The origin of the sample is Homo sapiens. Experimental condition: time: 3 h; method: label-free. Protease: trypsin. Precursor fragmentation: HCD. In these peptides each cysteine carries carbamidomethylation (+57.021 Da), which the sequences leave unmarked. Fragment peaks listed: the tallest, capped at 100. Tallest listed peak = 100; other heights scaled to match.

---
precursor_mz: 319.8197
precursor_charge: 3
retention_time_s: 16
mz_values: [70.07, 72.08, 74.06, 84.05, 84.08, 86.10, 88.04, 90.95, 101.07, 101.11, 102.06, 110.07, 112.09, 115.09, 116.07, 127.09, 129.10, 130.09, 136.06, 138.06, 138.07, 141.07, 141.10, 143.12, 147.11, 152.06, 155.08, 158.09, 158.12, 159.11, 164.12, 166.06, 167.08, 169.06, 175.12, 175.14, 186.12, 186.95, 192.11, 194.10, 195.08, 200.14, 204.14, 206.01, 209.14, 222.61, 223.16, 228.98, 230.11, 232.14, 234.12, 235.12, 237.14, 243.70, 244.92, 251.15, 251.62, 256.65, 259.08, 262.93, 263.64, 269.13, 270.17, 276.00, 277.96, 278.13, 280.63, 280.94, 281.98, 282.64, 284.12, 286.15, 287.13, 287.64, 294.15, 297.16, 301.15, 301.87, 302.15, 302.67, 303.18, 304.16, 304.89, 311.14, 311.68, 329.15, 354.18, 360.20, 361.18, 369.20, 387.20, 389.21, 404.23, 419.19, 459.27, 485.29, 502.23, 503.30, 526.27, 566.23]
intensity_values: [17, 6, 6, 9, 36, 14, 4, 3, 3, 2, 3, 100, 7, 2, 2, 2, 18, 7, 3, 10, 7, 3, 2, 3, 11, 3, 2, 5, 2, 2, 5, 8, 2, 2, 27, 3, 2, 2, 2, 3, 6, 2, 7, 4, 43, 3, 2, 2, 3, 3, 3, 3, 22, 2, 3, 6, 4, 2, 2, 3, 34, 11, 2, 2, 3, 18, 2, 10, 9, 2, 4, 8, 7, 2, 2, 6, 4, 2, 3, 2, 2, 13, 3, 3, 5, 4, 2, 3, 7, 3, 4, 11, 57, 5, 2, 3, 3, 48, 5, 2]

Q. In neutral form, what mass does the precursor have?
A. The expression (m/z − 1.00728) × 3 evaluates to 956.437 Da.

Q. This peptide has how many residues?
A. Number of residues: 8.

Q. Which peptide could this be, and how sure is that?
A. KGDPHEM(ox)K (confidence 85%); alternatively none of these (confidence 15%)

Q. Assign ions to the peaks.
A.
70.07: imm(P)
74.06: y1++
84.05: imm(E-H2O)
84.08: imm(K-NH3)
88.04: imm(D)
101.11: a1
102.06: imm(E)
110.07: imm(H)
129.10: y1-H2O
130.09: y1-NH3
147.11: y1
186.12: b2
280.63: y4++
284.12: b3-NH3
294.15: y2
297.16: y5-CH4SO++
301.15: b3
329.15: y5++

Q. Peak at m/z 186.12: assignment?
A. The signal at m/z 186.12 is annotated b2: the first 2 residues (KG), charge 1+.